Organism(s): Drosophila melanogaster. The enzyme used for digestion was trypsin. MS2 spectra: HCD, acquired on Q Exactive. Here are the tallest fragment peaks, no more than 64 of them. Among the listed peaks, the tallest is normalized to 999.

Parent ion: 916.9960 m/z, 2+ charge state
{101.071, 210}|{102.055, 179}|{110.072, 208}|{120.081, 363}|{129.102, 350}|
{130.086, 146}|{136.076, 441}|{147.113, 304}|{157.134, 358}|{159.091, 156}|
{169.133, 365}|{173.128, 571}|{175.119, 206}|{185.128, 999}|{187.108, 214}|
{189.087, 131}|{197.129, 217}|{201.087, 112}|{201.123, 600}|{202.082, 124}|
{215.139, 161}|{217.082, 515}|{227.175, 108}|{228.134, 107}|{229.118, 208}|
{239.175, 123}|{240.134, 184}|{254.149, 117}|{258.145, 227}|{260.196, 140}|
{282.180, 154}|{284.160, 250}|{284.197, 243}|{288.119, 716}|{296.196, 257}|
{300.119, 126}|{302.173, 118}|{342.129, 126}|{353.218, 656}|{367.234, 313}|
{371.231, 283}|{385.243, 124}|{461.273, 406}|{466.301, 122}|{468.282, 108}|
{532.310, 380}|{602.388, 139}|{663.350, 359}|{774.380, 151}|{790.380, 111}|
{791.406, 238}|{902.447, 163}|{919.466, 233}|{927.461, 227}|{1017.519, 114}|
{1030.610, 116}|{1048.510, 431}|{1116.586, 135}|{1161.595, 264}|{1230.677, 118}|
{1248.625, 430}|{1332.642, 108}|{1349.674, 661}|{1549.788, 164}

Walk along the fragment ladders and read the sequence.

Precursor m/z 916.9960, charge 2+, neutral mass 1831.977 Da.

The y-ion series, read from the C-terminus, with a start of 19.018 (water plus a proton):
y1 147.113: +128.095 = K
y2 260.196: +113.083 = L/I
y4 461.273: +201.077 = perhaps N + S (order unknown)
y5 532.310: +71.037 = A
y6 663.350: +131.040 = M
y7 791.406: +128.056 = Q
y8 919.466: +128.060 = Q
y9 1048.510: +129.044 = E
y10 1161.595: +113.085 = L/I
y11 1248.625: +87.030 = S
y12 1349.674: +101.049 = T
y14 1549.788: +200.114 = perhaps L/I + S, or T + V (order unknown)
The whole peptide (MH+) lies 283.20 above the last y ion, matching unidentified residues

b fragments, read from the N-terminus, starting with one proton (1.007):
b2 185.128: +184.121 = perhaps A + L/I (order unknown)
b3 284.197: +99.069 = V
b4 371.231: +87.034 = S

The complement of y 1349.674 lies 113.09 from b 371.231: L/I

From these steps alone: [184.121]VSLTSLEQQMA[201.077]LK. Each L may be isoleucine.

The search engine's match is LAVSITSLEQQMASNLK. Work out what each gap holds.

184.121 Da is LA, whose residues add up to 184.121.
201.077 Da is SN, whose residues add up to 201.075.
Total: 1831.971 Da calculated, 1831.977 Da from the precursor.

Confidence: 0.99
Interpreted peaks: imm. Q (101.071), imm. E (102.055), y1-H2O (129.102), y1-NH3 (130.086), y1 (147.113), a2 (157.134), SI-CO internal (173.128), b2 (185.128), VS internal (187.108), TS internal (189.087), IT-H2O internal (197.129), SI internal (201.123), SN internal (202.082), IT internal (215.139), NL internal (228.134), AVS-H2O internal (240.134), AVS internal (258.145), y2 (260.196), SIT-H2O internal (284.160), b3 (284.197), SIT internal (302.173), b4-H2O (353.218), b4 (371.231), y4 (461.273), b5-H2O (466.301), y5 (532.310), y6 (663.350), y7-NH3 (774.380), y7 (791.406), y8-NH3 (902.447), y8 (919.466), y9 (1048.510), y10 (1161.595), y11 (1248.625), y12-NH3 (1332.642), y12 (1349.674), y14 (1549.788)